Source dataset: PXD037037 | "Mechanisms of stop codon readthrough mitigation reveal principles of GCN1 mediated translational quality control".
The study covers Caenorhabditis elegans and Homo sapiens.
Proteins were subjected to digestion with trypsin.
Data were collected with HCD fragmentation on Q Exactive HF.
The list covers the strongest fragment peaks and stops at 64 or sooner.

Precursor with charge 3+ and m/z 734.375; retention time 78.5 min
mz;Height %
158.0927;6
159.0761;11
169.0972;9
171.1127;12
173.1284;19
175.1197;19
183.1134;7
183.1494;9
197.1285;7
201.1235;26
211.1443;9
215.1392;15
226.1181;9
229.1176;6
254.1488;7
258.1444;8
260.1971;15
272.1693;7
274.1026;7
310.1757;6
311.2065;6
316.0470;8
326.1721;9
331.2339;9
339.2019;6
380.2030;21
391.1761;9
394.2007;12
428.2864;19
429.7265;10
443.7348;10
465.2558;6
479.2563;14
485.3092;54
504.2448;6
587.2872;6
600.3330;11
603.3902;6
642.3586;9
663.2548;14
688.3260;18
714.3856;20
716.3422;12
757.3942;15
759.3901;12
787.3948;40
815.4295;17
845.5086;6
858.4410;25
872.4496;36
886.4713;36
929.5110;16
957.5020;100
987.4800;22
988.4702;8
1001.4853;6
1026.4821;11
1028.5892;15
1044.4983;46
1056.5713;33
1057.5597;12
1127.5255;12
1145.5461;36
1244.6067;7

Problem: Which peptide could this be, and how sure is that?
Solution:
- VTDSREVVAVTGDGTNDGPALK (very high, 99%)

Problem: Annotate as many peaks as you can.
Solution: 260.1971 is y2 | 331.2339 is y3 | 428.2864 is y4 | 485.3092 is y5 | 600.3330 is y6 | 714.3856 is y7 | 815.4295 is y8 | 872.4496 is y9 | 987.4800 is y10 | 1044.4983 is y11 | 1145.5461 is y12 | 1244.6067 is y13 | 757.3942 is y16(2+) | 201.1235 is b2 | 688.3260 is b6 | 787.3948 is b7 | 394.2007 is b7(2+) | 886.4713 is b8 | 443.7348 is b8(2+) | 957.5020 is b9 | 479.2563 is b9(2+) | 1056.5713 is b10 | 1026.4821 is y11-H2O | 1127.5255 is y12-H2O | 183.1134 is b2-H2O | 173.1284 is a2 | 929.5110 is a9 | 159.0761 is int(TG) | 169.0972 is int(PA) | 171.1127 is int(VA) | 226.1181 is int(GPA) | 229.1176 is int(EV) | 258.1444 is int(VTG) | 274.1026 is int(TGD) | 339.2019 is int(GPAL)

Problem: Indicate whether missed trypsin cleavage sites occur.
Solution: Cleavage did not occur after R5; the total is 1.

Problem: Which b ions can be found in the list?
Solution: b2, b6, b7, b8, b9 and b10.